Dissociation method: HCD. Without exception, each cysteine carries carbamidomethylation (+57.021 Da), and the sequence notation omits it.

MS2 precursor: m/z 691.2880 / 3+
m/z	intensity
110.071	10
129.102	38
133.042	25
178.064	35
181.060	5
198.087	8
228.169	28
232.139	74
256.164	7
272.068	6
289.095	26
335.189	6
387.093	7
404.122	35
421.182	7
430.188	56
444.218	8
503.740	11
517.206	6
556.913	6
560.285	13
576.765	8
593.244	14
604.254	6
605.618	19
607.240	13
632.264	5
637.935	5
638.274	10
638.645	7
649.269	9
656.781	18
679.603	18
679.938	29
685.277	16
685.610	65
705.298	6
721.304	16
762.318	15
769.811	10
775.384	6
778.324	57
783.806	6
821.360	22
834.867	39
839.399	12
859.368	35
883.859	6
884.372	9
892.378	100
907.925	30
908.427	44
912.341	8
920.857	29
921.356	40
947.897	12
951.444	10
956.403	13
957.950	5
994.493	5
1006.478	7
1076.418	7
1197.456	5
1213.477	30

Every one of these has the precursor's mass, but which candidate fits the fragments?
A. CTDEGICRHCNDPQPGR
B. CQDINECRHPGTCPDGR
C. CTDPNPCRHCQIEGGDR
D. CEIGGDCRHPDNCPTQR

Option B.

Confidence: 99%
Interpreted peaks: immonium H (110.071), a(1) (133.042), y(2) (232.139), b(2)-NH3 (272.068), b(2) (289.095), b(3)-NH3 (387.093), b(3) (404.122), y(8)-H2O++ (421.182), y(8)++ (430.188), y(4) (444.218), b(4) (517.206), y(14)+++ (556.913), y(10)++ (576.765), y(5) (604.254), b(9)++ (607.240), y(11)++ (656.781), precursor-H2O+++ (685.277), precursor-NH3+++ (685.610), y(6) (705.298), y(12)++ (721.304), y(7) (762.318), y(13)-NH3++ (769.811), y(13)++ (778.324), y(14)++ (834.867), y(8) (859.368), y(15)-NH3++ (883.859), y(15)++ (892.378), b(15)-NH3++ (912.341), b(15)++ (920.857), b(15)++ isotope (921.356), y(16)-NH3++ (947.897), y(16)++ (956.403), b(8) (1076.418), b(9) (1213.477)